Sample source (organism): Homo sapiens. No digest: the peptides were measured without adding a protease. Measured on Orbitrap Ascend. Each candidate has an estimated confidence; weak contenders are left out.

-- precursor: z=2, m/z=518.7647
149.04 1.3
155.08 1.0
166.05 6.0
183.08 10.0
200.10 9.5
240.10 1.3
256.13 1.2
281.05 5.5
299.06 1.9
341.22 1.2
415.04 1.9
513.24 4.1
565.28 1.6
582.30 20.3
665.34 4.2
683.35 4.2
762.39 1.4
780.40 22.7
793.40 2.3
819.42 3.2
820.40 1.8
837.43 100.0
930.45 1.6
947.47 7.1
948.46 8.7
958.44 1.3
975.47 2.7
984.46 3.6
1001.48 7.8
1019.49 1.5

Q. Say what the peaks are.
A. 155.08 [internal GP]; 183.08 [b2-NH3+]; 200.10 [b2+]; 240.10 [b3-NH3+]; 256.13 [internal GPT]; 565.28 [y4-NH3+]; 582.30 [y4+]; 665.34 [y5-H2O+]; 683.35 [y5+]; 762.39 [y6-H2O+]; 780.40 [y6+]; 819.42 [y7-H2O+]; 820.40 [y7-NH3+]; 837.43 [y7+]; 947.47 [y8-H2O+]; 948.46 [y8-NH3+]

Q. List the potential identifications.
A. AQGPTPRYF
Match confidence: confident, 99%